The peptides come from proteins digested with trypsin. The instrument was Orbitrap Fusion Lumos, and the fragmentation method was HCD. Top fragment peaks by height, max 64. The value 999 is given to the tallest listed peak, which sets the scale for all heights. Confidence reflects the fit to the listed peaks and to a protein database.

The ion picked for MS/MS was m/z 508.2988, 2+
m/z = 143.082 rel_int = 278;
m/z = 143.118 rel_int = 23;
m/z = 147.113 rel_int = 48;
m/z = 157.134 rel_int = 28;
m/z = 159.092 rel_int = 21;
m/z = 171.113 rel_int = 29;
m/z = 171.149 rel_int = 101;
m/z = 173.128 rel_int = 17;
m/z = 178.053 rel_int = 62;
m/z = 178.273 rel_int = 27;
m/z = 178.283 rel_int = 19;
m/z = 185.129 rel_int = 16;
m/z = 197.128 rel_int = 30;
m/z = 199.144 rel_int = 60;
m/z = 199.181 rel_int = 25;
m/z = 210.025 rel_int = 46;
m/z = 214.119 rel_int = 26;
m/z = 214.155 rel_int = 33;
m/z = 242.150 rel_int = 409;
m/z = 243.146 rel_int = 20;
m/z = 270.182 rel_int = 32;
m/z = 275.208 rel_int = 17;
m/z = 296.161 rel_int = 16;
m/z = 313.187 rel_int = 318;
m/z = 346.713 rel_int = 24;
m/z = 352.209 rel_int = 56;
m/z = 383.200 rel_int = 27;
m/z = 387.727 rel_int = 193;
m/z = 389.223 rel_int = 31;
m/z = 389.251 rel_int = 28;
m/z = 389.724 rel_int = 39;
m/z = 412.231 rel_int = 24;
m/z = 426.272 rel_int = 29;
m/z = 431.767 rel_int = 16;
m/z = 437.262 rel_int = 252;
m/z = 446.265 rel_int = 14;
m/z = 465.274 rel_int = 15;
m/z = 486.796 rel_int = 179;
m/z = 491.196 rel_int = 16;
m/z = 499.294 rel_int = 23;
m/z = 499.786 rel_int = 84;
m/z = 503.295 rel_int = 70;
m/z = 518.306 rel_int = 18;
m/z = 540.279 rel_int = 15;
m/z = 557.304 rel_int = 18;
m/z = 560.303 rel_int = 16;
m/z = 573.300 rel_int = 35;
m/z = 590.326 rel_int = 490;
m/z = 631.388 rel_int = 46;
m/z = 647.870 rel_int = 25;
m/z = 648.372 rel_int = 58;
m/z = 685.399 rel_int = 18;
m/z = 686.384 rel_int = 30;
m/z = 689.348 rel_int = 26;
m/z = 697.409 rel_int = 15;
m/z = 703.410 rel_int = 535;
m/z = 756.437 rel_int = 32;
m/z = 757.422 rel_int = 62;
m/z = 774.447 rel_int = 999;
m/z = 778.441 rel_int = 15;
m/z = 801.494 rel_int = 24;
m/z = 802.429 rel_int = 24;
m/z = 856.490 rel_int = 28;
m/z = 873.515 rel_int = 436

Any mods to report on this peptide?
Yes, the peptide carries carbamylation on the N-terminus.

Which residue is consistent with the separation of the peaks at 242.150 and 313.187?
The gap is 71.037, which matches alanine (A), residue mass 71.037.

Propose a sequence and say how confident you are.
(+43.01)-VVALSNNKK
Reliability: probable, 85%
Also possible: anything else [outside chance, 15%]

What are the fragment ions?
143.082,b1
143.118,int VA-28
147.113,y1
157.134,int AL-28
171.113,int VA
185.129,int AL
214.155,a2
242.150,b2
243.146,int NK
275.208,y2
313.187,b3
352.209,y6(2+)
387.727,y7(2+)
389.251,y3
426.272,b4
437.262,y8(2+)
499.294,precursor-18(2+)
499.786,precursor-17(2+)
503.295,y4
573.300,y5-17
590.326,y5
685.399,y6-18
686.384,y6-17
703.410,y6
756.437,y7-18
757.422,y7-17
774.447,y7
856.490,y8-17
873.515,y8

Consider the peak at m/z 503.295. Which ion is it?
That peak, m/z 503.295, is y4: the last 4 residues (NNKK), charge 1+.

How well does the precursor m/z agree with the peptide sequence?
Error +0.8 ppm vs. calculated m/z 508.2984.

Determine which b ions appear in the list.
b1, b2, b3 and b4.